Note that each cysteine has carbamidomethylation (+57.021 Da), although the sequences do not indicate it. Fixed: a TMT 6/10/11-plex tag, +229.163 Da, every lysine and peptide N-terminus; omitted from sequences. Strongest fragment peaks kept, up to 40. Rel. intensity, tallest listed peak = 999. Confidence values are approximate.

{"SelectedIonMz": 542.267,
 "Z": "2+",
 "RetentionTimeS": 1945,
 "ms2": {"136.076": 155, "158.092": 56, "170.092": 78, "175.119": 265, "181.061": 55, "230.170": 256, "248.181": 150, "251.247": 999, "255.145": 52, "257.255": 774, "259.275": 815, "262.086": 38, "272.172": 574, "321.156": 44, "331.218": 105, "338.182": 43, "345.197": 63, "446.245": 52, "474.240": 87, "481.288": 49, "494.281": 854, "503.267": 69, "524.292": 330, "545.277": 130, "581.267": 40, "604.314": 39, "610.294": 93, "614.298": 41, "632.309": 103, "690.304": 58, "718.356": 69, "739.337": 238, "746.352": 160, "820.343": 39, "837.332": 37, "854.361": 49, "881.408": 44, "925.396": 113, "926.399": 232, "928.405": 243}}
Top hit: DEASNYR
How sure: very high
Formula: C42[13C]4H71N12[15N]O17; Theoretical neutral mass: 1082.5195 Da; Intensity explained: 25%; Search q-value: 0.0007; Source protein: Proteasome subunit alpha type (MGAL_10B021000, A0A8B6CYK1); Taxon: Mytilus galloprovincialis; Residues the ladder does not order: none
Fragment assignments: 175.119 = y1, 230.170 = cleaved tag, 739.337 = y6, 746.352 = b5, 136.076 = imm. Y, 545.277 = b3, 632.309 = b4, 610.294 = y5, 474.240 = b2, 718.356 = a5, 345.197 = b1, 158.092 = y1-NH3, 446.245 = a2, 321.156 = y2-NH3, 338.182 = y2, 614.298 = b4-H2O, 604.314 = a4

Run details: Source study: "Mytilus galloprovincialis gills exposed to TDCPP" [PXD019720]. The sample derives from Mytilus galloprovincialis. Digestion was done with trypsin. Acquired on LTQ Orbitrap Elite.